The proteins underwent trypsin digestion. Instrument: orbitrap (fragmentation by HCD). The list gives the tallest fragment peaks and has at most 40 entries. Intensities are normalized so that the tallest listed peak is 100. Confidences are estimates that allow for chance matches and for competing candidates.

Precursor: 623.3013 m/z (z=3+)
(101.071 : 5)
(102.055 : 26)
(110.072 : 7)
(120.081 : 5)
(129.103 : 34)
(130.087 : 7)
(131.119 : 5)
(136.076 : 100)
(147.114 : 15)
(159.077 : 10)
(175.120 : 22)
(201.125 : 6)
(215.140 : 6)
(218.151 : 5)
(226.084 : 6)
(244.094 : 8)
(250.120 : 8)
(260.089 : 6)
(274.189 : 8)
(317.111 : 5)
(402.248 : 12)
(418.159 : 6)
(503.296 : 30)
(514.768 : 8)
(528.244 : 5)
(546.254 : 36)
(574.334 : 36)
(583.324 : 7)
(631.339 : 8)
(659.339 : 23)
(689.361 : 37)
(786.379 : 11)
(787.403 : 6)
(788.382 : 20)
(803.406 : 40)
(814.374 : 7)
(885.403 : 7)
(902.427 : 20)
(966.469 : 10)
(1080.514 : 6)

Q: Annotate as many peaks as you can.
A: y1 +R = 175.120; y2 +V = 274.189; y3 +Q = 402.248; y4 +T = 503.296; y5 +A = 574.334; y6 +D = 689.361; y7 +N = 803.406; y8 +Y = 966.469; y9 +N = 1080.514; b6 = 546.254; b7 +I = 659.339; b8 +E = 788.382; b9 +N = 902.427; y7-17 = 786.379; b6-18 = 528.244; b9-17 = 885.403; internal-TG = 159.077; internal-EN-18 = 226.084; internal-EN = 244.094; internal-SGD = 260.089; internal-GSGD = 317.111; imm(Q) = 101.071; imm(E) = 102.055; imm(Y) = 136.076

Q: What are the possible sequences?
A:
  KTGSGDIENYNDATQVR: 99%